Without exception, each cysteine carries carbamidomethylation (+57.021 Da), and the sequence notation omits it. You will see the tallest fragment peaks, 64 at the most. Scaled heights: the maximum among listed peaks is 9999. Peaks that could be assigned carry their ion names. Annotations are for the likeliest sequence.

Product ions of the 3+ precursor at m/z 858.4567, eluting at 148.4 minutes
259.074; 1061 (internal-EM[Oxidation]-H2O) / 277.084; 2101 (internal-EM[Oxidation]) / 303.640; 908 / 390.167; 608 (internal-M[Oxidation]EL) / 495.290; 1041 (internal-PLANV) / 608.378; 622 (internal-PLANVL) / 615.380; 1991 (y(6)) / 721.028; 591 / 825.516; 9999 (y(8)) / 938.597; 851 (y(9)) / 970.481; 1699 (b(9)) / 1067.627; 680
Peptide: LSANDQLDLLFEM[Oxidation]ELPLANVLAK, probability 0.60
Neutral mass: 2572.348 Da

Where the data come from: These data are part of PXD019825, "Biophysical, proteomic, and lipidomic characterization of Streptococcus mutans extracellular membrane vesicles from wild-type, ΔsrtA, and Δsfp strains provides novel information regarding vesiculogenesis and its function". The sample analysed here came from Streptococcus mutans serotype C. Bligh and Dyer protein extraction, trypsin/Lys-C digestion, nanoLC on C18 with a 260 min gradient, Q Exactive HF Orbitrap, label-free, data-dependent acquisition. Sample details: material: cytoplasmic membrane; medium: Terleckyj defined medium; genotype: srtA deletion. The protein sample was treated with trypsin for digestion. Instrument for these spectra: Q Exactive HF.